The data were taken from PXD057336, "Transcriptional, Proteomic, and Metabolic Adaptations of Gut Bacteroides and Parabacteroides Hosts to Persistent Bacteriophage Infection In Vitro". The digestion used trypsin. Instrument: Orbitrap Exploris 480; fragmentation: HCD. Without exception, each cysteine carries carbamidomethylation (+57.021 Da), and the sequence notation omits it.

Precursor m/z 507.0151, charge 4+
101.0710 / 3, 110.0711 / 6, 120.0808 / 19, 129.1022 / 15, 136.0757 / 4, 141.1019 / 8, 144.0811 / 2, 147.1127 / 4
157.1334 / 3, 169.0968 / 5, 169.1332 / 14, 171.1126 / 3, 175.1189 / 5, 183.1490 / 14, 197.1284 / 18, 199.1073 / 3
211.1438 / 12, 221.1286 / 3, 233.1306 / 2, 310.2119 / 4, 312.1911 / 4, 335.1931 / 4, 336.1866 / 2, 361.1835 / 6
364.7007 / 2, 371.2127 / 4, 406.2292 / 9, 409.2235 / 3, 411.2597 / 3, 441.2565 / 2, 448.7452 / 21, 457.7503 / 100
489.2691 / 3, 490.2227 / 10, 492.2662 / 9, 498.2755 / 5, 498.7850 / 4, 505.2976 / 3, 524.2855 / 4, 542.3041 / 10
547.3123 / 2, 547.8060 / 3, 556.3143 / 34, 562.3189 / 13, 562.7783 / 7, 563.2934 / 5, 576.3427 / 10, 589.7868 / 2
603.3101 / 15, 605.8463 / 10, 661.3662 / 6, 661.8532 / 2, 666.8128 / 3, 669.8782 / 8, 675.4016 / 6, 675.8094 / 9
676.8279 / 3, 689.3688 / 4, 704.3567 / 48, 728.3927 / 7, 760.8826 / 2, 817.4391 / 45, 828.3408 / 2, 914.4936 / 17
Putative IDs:
  ATHTGSYIHVGPEIGVASTK | 90%
Modified residues: none | Chemical formula: C89H141N25O29 | Share of listed intensity explained: 12% | Bonds covered: 7 of 19
Matched peaks: 129.1022 y1-H2O, 562.3189 y6, 406.2292 y4, 562.7783 b11++, 675.4016 y7, 110.0711 H immonium, 147.1127 y1, 136.0757 Y immonium, 335.1931 y3, 666.8128 b13-H2O++, 505.2976 y5, 760.8826 b15++
Another precursor seems to contribute: VPLTIEGER, charge 2, m/z 507.29; its peaks: 175.1189 y1, 197.1284 b2, 310.2119 b3, 361.1835 y3, 411.2597 b4, 490.2227 y4, 603.3101 y5, 704.3567 y6, 817.4391 y7, 914.4936 y8